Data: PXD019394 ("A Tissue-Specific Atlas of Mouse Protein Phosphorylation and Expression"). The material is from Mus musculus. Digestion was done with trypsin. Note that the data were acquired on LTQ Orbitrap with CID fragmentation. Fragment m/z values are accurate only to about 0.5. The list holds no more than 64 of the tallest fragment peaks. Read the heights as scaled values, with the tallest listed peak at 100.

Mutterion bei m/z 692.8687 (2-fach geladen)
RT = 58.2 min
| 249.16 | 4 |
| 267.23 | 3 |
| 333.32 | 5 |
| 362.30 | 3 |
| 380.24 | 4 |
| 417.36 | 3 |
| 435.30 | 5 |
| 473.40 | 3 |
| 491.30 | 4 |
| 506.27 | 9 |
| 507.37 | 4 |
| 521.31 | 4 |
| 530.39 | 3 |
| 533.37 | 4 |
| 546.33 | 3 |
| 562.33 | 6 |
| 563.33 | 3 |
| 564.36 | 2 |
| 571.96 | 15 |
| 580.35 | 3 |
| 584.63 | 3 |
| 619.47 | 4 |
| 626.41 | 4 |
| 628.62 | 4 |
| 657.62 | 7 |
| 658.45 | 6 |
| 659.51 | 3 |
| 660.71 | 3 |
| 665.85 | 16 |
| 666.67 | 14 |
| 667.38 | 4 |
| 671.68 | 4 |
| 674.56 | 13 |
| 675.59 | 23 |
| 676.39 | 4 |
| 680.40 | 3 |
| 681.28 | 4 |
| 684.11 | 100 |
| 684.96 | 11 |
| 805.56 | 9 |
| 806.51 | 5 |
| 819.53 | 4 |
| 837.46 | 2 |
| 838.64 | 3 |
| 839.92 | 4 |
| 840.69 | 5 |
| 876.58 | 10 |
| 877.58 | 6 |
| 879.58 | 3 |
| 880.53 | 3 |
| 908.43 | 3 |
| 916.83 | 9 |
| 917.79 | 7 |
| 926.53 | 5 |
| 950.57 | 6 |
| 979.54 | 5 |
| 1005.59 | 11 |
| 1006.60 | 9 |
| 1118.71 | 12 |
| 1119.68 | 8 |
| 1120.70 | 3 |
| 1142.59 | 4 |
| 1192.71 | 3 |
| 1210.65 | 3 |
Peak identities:
* 417.36 = y3
* 530.39 = y4
* 805.56 = y6
* 876.58 = y7
* 1005.59 = y8
* 1118.71 = y9
* 267.23 = b2
* 380.24 = b3
* 580.35 = b5
* 1210.65 = b10
* 249.16 = b2-H2O
* 362.30 = b3-H2O
* 491.30 = b4-H2O
* 562.33 = b5-H2O
* 837.46 = b7-H2O
* 950.57 = b8-H2O
* 1192.71 = b10-H2O
* 684.11 = precursor-H2O^2
* 563.33 = b5-H2O M+1
* 806.51 = y6 M+1
* 877.58 = y7 M+1
* 1006.60 = y8 M+1
* 1119.68 = y9 M+1
Putative IDs:
- EHLEAFQLLER [high]
Error: +5.9 ppm | Bond coverage: 7 of 10 | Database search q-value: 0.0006 | Order taken from the database: E1-H2, F6-Q7, L9-E10